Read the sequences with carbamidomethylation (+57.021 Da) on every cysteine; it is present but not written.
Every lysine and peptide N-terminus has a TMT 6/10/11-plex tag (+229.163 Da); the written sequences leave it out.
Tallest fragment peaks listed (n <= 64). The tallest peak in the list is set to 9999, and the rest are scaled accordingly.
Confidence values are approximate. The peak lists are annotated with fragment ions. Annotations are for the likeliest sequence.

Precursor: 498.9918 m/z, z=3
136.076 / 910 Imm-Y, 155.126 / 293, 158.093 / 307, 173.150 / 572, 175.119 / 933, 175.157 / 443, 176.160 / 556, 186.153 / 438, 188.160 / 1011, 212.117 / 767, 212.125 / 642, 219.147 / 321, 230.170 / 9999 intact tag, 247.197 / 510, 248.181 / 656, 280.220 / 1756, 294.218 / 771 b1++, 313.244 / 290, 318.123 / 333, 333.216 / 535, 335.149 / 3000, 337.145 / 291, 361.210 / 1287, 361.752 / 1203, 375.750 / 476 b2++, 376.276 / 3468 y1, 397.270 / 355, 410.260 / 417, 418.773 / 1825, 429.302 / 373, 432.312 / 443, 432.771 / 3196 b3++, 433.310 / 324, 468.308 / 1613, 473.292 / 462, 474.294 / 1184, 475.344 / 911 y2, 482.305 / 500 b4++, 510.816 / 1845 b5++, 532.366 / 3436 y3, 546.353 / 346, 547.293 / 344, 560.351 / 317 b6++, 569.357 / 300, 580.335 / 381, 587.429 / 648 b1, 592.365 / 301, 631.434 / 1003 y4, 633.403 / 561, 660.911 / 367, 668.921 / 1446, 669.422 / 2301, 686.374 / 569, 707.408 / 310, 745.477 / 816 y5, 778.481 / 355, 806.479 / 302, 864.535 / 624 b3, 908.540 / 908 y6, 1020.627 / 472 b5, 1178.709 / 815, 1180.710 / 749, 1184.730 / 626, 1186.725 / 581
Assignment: KYNVGVK (0.99)
Modifications: only the fixed ones | Molecular formula: C61[13C]12H122N13[15N]3O16 | Calculated mass: 1493.9538 Da | Precursor mass error: -0.2 ppm | Matched intensity: 47% | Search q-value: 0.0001 | Organism: Mus musculus | Measured neutral mass: 1493.954 Da

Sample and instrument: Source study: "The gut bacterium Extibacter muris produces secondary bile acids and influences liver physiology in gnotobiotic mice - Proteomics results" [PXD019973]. Species sampled: Mus musculus. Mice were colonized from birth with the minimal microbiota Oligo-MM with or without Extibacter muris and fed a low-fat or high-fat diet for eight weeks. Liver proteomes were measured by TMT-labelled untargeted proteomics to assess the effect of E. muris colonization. Conditions of this sample: material: liver. enzyme=trypsin. Spectra were acquired on Q Exactive HF.